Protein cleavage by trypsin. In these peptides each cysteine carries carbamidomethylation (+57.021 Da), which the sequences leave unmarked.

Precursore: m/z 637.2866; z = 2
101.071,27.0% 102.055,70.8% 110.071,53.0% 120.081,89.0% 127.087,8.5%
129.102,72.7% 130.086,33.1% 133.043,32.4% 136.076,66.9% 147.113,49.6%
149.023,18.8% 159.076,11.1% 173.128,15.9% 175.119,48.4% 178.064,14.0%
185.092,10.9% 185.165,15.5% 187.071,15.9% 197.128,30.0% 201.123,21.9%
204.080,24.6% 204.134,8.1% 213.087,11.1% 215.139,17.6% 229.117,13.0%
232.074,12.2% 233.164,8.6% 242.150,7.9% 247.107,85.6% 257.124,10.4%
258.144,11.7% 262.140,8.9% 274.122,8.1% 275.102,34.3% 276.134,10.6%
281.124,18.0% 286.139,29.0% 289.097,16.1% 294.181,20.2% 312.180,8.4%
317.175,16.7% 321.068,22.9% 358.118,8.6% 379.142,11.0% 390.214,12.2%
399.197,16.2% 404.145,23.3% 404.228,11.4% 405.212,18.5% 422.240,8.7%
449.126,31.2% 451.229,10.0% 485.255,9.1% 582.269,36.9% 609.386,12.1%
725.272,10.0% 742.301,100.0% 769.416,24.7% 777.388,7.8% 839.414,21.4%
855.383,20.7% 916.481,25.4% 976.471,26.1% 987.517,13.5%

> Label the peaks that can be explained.
- immonium Q, 101.071
- immonium F, 120.081
- y1-H2O, 129.102
- y1-NH3, 130.086
- a1, 133.043
- immonium Y, 136.076
- y1, 147.113
- a2, 204.080
- y2, 204.134
- b2, 232.074
- b3, 379.142
- y3, 390.214

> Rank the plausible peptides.
CAFQVYDWGK (high, 99%)

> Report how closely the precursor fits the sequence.
Calculation gives m/z 637.2871, hence an error of -0.9 ppm.

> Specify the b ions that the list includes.
b2 and b3.

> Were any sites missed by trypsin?
None were missed.

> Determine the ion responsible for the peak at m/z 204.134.
m/z: 204.134 | Ion: y2 | Description: the last 2 residues (GK), charge 1+